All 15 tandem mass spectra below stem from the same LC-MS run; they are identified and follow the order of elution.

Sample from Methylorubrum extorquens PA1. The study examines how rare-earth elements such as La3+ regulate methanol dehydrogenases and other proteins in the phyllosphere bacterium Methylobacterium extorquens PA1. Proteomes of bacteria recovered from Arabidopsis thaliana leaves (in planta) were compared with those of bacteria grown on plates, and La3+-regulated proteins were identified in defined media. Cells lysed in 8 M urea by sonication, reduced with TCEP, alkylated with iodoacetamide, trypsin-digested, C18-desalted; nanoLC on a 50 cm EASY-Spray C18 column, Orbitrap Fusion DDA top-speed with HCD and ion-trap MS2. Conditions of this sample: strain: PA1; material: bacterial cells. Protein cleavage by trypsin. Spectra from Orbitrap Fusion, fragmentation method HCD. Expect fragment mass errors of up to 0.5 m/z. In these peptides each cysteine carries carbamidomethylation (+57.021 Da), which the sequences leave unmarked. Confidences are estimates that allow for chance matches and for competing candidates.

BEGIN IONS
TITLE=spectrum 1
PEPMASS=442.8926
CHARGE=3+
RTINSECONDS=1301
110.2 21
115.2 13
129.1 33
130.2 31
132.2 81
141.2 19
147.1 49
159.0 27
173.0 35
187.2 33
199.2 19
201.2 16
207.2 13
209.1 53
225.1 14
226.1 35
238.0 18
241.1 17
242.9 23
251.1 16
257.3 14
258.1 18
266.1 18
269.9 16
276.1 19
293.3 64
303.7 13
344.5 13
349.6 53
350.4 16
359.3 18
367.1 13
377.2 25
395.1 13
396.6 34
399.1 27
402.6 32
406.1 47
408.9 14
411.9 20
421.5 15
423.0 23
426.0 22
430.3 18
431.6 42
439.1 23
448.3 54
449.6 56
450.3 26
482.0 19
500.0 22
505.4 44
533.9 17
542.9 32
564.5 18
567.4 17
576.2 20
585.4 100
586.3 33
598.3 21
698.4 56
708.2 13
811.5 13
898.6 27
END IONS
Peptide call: NQGESLIHATEK 99%
Neutral mass: 1325.656 Da
Matched peaks:
  110.2 H immonium
  129.1 y1-H2O
  147.1 y1
  276.1 y2
  293.3 y5^2
  349.6 y6^2
  377.2 y3
  406.1 y7^2
  430.3 y4-H2O
  448.3 y4
  449.6 y8^2
  542.9 y10^2
  585.4 y5
  586.3 y5 isotope
  698.4 y6
  811.5 y7
  898.6 y8

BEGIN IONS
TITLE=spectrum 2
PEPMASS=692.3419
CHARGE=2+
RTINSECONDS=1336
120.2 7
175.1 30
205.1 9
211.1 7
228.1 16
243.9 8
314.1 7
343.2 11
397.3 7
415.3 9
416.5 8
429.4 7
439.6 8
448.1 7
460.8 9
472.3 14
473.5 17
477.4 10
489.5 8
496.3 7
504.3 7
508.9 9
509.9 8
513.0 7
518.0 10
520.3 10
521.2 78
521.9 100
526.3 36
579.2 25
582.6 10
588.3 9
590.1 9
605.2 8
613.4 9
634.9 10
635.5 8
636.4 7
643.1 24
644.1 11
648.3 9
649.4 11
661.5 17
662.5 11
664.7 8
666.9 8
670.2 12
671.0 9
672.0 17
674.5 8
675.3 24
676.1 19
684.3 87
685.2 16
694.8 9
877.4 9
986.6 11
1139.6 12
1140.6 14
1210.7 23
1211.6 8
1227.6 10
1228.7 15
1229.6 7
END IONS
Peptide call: VQDFNQYGTRR 99%
Neutral mass: 1382.669 Da
Matched peaks:
  120.2 F immonium
  175.1 y1
  211.1 b2-NH3
  228.1 b2
  314.1 y2-NH3
  343.2 b3
  415.3 y3-NH3
  472.3 b4-H2O or y4-NH3
  489.5 y4
  521.2 y8^2
  643.1 y10^2
  684.3 prec-NH3^2
  877.4 b7-H2O or y7-NH3

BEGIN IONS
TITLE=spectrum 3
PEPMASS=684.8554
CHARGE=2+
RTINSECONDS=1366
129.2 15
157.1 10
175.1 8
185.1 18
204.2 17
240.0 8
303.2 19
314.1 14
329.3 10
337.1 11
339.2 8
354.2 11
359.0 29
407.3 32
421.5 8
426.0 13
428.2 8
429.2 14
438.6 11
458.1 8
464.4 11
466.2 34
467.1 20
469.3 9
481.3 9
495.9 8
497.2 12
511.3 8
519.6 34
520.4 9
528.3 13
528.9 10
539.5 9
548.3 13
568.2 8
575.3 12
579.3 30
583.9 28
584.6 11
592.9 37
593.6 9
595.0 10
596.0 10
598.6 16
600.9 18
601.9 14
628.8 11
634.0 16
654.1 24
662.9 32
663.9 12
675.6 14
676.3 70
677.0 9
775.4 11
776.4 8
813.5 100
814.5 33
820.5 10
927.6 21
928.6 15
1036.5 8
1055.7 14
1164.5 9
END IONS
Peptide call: IAEQNPHLYQR 99%
Neutral mass: 1367.696 Da
Matched peaks:
  157.1 a2 or y1-H2O
  175.1 y1
  185.1 b2
  303.2 y2
  314.1 b3
  359.0 y5^2
  407.3 y6^2
  464.4 y7^2
  466.2 y3
  528.3 y8^2 or a5
  579.3 y4
  592.9 y9^2
  676.3 prec-H2O^2
  813.5 y6
  814.5 y6 isotope
  927.6 y7
  928.6 y7 isotope
  1055.7 y8

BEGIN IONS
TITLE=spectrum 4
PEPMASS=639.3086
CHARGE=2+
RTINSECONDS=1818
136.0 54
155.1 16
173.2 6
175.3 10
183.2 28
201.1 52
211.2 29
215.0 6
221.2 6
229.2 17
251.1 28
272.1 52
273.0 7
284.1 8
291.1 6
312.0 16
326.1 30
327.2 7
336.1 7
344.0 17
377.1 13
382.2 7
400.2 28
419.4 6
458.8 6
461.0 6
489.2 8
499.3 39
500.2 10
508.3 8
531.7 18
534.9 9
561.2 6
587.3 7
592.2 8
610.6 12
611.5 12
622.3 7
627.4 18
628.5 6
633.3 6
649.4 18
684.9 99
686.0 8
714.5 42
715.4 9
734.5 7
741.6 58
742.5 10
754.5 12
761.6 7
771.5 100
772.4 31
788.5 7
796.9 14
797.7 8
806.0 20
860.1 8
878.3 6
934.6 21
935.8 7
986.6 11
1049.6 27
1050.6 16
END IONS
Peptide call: EVDYGSQVQPR 99%
Neutral mass: 1276.603 Da
Matched peaks:
  136.0 Y immonium
  175.3 y1
  201.1 a2
  211.2 b2-H2O
  229.2 b2
  272.1 y2
  326.1 b3-H2O
  344.0 b3
  382.2 y3-H2O
  400.2 y3
  489.2 b4-H2O
  499.3 y4
  500.2 y4 isotope
  627.4 y5
  628.5 y5 isotope
  633.3 b6-H2O
  714.5 y6
  715.4 y6 isotope
  754.5 y7-NH3
  761.6 b7-H2O
  771.5 y7
  772.4 y7 isotope
  878.3 b8
  934.6 y8
  1049.6 y9
  1050.6 y9 isotope

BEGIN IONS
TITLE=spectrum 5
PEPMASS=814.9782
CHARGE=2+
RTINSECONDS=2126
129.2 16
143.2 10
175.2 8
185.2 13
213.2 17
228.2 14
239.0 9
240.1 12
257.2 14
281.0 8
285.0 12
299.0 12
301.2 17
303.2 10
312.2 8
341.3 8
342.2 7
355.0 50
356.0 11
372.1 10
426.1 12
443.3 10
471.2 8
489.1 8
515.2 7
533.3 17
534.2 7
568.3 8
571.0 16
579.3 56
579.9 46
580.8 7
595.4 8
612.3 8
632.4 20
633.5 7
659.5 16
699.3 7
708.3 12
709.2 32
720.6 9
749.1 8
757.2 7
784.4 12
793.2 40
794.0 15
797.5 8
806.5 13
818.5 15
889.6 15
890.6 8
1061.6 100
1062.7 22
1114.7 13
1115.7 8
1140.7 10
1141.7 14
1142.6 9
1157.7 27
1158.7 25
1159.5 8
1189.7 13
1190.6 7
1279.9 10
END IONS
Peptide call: LVVQKPFSQADLKR 90%
Neutral mass: 1627.942 Da
Matched peaks:
  175.2 y1
  185.2 a2
  213.2 b2
  303.2 y2
  312.2 b3
  568.3 b5
  595.4 y10^2
  659.5 y11^2
  709.2 y12^2
  1061.6 y9
  1062.7 y9 isotope
  1189.7 y10
  1190.6 y10 isotope

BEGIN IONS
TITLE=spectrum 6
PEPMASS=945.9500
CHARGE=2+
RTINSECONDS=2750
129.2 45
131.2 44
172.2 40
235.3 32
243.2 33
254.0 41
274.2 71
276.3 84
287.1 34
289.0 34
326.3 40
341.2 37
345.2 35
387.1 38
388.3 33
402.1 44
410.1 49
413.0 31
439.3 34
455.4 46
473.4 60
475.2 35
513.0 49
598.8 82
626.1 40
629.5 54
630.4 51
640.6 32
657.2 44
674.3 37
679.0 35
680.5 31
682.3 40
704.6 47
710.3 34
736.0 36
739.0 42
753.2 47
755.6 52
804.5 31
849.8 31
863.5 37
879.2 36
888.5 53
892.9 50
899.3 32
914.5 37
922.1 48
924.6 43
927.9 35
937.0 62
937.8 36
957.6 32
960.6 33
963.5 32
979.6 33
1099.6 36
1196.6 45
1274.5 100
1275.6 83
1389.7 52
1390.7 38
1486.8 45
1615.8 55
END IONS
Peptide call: GPQVMAGYWNRPEETR 95%
Neutral mass: 1889.885 Da
Matched peaks:
  276.3 y2
  626.1 y9^2
  755.6 y12^2
  804.5 b8
  937.0 prec-H2O^2
  1486.8 b13
  1615.8 b14

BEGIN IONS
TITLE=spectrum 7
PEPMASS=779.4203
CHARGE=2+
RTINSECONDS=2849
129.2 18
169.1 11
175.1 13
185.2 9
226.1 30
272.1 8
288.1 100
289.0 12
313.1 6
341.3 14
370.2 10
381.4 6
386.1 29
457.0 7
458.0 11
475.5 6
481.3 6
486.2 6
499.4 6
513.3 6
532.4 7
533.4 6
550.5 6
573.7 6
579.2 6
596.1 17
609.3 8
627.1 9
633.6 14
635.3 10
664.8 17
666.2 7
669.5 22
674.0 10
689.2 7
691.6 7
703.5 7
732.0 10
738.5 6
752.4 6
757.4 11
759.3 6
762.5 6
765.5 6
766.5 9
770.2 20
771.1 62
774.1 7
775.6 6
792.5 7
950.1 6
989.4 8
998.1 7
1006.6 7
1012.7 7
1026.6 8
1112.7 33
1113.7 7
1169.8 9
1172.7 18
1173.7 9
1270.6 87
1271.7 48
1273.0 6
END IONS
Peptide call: RNDLVASVTQADIR 90%
Neutral mass: 1556.826 Da
Matched peaks:
  129.2 a1
  175.1 y1
  288.1 y2
  386.1 b3
  481.3 b4-H2O
  499.4 b4
  669.5 b6
  703.5 y6
  738.5 b7-H2O
  770.2 prec-H2O^2
  1172.7 y11
  1173.7 y11 isotope
  1270.6 b12
  1271.7 b12 isotope

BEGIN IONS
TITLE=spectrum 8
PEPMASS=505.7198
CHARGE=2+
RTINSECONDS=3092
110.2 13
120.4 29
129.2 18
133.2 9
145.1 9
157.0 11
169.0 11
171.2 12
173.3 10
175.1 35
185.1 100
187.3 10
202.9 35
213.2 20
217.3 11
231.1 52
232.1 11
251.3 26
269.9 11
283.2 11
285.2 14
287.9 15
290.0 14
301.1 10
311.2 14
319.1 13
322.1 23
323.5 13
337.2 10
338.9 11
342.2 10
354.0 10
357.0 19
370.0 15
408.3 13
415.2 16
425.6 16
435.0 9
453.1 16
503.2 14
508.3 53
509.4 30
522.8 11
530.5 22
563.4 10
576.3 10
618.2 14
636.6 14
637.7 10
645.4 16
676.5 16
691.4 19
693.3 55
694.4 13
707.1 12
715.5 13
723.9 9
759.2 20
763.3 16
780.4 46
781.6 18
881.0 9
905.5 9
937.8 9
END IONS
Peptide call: DDSGQWFR 99%
Neutral mass: 1009.425 Da
Matched peaks:
  175.1 y1
  202.9 a2
  231.1 b2
  322.1 y2
  357.0 b4-H2O
  503.2 b5
  508.3 y3
  693.3 y5
  694.4 y5 isotope
  763.3 y6-NH3
  780.4 y6

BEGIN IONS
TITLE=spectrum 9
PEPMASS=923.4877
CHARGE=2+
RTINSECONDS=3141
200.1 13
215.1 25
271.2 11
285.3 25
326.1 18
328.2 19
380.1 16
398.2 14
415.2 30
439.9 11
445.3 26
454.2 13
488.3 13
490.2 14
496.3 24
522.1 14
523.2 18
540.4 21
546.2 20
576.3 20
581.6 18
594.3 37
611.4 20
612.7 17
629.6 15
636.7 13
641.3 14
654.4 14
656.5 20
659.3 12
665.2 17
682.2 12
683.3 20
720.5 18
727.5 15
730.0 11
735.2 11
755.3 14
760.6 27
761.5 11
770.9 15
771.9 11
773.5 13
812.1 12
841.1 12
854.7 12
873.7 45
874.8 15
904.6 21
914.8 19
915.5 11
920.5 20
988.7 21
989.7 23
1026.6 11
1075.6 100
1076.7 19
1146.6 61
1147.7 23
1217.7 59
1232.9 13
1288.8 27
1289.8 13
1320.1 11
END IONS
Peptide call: LTANGTAAASDITLTAQAR 99%
Neutral mass: 1844.961 Da
Matched peaks:
  215.1 b2
  445.3 y4
  540.4 b6-H2O
  546.2 y5
  611.4 b7-H2O
  629.6 b7
  659.3 y6
  683.3 b8-NH3
  760.6 y7
  761.5 y7 isotope
  873.7 y8
  874.8 y8 isotope
  914.8 prec-H2O^2
  988.7 y9
  1075.6 y10
  1076.7 y10 isotope
  1146.6 y11
  1147.7 y11 isotope
  1217.7 y12
  1288.8 y13
  1289.8 y13 isotope

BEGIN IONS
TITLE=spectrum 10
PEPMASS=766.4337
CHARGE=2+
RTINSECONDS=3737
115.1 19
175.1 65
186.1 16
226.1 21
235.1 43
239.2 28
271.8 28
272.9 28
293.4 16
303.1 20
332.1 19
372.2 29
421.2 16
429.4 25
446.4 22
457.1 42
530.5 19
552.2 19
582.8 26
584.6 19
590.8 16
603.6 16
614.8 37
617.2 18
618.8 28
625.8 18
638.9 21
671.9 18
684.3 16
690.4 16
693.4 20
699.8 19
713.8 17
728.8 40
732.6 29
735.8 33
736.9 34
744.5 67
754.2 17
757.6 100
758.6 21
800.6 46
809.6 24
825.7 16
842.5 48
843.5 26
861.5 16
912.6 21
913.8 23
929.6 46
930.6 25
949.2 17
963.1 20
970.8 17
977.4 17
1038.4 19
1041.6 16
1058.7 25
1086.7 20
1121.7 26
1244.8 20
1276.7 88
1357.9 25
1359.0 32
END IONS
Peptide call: VRAFEEQLLGTLR 99%
Neutral mass: 1530.853 Da
Matched peaks:
  175.1 y1
  239.2 b2-NH3
  372.2 y3-NH3
  429.4 y4-NH3
  446.4 y4
  603.6 b5 or y10^2
  638.9 y11^2
  732.6 b6
  757.6 prec-H2O^2
  800.6 y7
  842.5 b7-H2O
  843.5 b7-H2O isotope
  912.6 y8-NH3
  929.6 y8
  930.6 y8 isotope
  1041.6 y9-NH3
  1058.7 y9
  1086.7 b9
  1244.8 b11
  1276.7 y11
  1357.9 b12

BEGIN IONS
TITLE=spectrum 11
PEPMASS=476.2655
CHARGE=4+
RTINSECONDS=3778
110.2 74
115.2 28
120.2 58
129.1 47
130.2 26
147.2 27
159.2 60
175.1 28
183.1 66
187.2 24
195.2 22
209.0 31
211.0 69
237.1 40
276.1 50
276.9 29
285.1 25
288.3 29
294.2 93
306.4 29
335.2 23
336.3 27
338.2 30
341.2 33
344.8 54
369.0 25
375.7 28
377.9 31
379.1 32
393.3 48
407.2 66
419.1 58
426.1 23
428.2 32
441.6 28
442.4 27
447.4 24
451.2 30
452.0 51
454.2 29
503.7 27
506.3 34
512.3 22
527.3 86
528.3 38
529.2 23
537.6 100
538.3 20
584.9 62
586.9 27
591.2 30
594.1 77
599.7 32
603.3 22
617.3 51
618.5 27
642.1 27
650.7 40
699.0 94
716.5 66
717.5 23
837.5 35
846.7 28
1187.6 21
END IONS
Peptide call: IGVHVPLIGDFHYIGHK 99%
Neutral mass: 1901.033 Da
Matched peaks:
  110.2 H immonium
  120.2 F immonium
  129.1 y1-H2O
  147.2 y1
  341.2 y3
  377.9 y6^2
  407.2 b4
  451.2 y7^2
  454.2 y4
  506.3 b5
  537.6 y9^2
  594.1 y10^2
  603.3 b6
  617.3 y5
  650.7 y11^2
  699.0 y12^2
  716.5 b7
  717.5 b7 isotope

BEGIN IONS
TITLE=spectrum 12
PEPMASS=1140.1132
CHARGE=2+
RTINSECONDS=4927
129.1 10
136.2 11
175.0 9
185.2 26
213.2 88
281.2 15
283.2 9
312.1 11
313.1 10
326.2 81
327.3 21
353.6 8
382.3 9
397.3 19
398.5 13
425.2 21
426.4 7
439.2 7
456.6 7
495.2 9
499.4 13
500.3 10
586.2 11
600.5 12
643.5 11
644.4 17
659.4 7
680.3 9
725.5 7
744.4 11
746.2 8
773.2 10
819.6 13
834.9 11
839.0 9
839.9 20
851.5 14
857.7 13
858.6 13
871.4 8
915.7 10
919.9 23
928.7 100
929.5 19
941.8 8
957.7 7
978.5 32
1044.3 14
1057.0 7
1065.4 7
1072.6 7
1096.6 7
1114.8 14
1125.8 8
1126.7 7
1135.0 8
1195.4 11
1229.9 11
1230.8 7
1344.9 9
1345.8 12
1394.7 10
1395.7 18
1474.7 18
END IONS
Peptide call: IVLVPGQVEDDASVLTGSPQVR 99%
Neutral mass: 2278.212 Da
Matched peaks:
  175.0 y1
  185.2 a2
  213.2 b2
  326.2 b3
  397.3 a4
  425.2 b4
  426.4 b4 isotope
  499.4 y4
  586.2 y5
  643.5 y6
  744.4 y7
  857.7 y8
  1096.6 y11-H2O
  1114.8 y11
  1229.9 y12
  1230.8 y12 isotope
  1344.9 y13

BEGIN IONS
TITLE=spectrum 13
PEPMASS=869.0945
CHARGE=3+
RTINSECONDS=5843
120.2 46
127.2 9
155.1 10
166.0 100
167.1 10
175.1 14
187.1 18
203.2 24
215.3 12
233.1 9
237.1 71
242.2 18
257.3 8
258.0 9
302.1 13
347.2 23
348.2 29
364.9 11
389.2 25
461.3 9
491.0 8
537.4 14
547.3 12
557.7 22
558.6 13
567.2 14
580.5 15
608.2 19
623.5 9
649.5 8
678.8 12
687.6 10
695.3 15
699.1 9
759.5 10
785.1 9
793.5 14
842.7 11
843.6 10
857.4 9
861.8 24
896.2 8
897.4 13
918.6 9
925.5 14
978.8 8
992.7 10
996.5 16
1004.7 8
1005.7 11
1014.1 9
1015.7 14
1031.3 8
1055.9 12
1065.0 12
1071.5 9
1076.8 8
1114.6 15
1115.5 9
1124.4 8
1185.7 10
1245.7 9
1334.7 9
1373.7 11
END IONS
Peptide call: AMVSPYFEAPPQVEHTELTLQAF 99%
Neutral mass: 2604.262 Da
Matched peaks:
  120.2 F immonium
  166.0 y1
  175.1 a2
  203.2 b2
  237.1 y2
  302.1 b3
  347.2 y3-H2O
  348.2 y3-NH3
  364.9 y3
  389.2 b4
  461.3 y4-NH3
  649.5 b6
  842.7 b15^2
  925.5 b8
  978.8 y17^2
  996.5 b9
  1014.1 b18^2
  1065.0 b19^2

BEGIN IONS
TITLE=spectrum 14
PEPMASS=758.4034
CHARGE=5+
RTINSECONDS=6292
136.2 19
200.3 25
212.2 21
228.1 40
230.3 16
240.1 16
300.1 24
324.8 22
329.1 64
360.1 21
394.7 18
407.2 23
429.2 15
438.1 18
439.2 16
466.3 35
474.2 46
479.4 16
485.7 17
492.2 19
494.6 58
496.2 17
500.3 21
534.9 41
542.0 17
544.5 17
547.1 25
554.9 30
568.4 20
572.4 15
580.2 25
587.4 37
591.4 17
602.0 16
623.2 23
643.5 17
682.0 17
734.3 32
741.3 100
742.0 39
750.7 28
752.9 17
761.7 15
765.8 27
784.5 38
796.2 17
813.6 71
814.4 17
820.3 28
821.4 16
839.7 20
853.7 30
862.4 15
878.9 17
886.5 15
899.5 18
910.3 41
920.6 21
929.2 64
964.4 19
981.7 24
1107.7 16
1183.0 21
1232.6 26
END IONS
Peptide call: LNYFKPVLEQPFDNILSMASPAMLAALPHLHPGR 90%
Neutral mass: 3786.981 Da
Matched peaks:
  136.2 Y immonium
  228.1 b2
  329.1 y3
  407.2 y7^2
  466.3 y4
  534.9 y10^2
  591.4 y11^2
  784.5 y15^2
  813.6 y7
  814.4 y7 isotope
  862.4 b7
  910.3 b15^2
  929.2 y18^2
  1232.6 b10

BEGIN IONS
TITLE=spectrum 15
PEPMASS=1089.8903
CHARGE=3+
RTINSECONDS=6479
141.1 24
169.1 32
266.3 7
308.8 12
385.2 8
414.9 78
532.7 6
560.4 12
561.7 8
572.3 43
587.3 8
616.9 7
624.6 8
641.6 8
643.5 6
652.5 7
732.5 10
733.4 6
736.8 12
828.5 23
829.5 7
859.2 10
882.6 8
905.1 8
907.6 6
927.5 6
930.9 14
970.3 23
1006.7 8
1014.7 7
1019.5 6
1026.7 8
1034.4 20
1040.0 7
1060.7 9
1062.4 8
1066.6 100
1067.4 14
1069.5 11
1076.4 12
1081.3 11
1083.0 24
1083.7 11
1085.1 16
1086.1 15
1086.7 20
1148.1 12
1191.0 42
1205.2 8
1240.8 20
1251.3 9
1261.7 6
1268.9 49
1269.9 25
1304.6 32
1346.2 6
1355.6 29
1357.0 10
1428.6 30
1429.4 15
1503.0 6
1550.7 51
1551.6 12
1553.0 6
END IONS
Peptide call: APPFFTAGVTDLLEVPAGLLDEADPDEGVRR 90%
Neutral mass: 3266.649 Da
Matched peaks:
  141.1 a2
  169.1 b2
  266.3 b3
  308.8 y5^2
  385.2 a4
  414.9 y7^2
  560.4 b5
  572.3 y10^2
  732.5 b7
  733.4 b7 isotope
  828.5 y7 or b16^2
  905.1 y17^2
  1014.7 y9
  1066.6 y30^3
  1083.0 y20^2
  1191.0 y22^2
  1268.9 y24^2
  1304.6 y25^2
  1428.6 y27^2
  1550.7 y29^2